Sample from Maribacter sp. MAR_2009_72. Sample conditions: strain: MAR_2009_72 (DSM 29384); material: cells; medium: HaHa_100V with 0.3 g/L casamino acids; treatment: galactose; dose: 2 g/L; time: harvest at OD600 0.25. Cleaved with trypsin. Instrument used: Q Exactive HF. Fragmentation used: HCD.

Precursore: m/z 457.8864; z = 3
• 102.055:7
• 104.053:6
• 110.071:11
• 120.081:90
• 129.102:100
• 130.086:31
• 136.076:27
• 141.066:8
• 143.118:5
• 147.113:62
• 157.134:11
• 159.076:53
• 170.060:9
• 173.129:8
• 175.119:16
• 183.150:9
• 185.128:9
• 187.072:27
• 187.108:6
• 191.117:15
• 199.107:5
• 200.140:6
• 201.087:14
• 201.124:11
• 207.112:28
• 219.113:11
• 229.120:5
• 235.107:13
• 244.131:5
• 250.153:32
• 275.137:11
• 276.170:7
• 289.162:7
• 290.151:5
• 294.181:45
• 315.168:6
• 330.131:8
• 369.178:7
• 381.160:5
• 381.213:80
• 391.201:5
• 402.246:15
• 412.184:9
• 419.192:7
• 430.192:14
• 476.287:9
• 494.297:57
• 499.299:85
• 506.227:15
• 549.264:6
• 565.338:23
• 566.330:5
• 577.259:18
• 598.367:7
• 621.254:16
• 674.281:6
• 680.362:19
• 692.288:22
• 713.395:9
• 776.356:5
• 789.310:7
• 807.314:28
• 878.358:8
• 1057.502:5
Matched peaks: 147.113 y(1) +K, 294.181 y(2) +F, 381.213 y(3) +S, 494.297 y(4) +L, 565.338 y(5) +A, 680.362 y(6) +D, 187.072 b(2) +DA, 315.168 b(3) +K, 430.192 b(4) +D, 577.259 b(5) +F, 692.288 b(6) +D, 807.314 b(7) +D, 878.358 b(8) +A, 129.102 y(1)-H2O, 130.086 y(1)-NH3, 276.170 y(2)-H2O, 476.287 y(4)-H2O, 412.184 b(4)-H2O, 674.281 b(6)-H2O, 789.310 b(7)-H2O, 159.076 a(2), 549.264 a(5), 157.134 int(AL-CO), 173.129 int(LS-CO), 185.128 int(AL), 200.140 int(AK), 201.124 int(LS), 207.112 int(SF-CO), 235.107 int(SF), 244.131 int(KD), 391.201 int(KDF), 506.227 int(KDFD), 120.081 imm(F)
Proposed sequence: DAKDFDDALSFK
Probability: 0.99
Lower-ranked matches: none found
Modifications: none
Precursor mass error: +1.4 ppm
Share of listed intensity explained: 69%
Measured neutral mass: 1370.637 Da
Probably mixed in: AFAEEIDVPLNR/3 at m/z 458.57, with 175.119 y(1), 219.113 b(2), 289.162 y(2), 290.151 b(3), 402.246 y(3), 419.192 b(4), 499.299 y(4), 598.367 y(5), 713.395 y(6)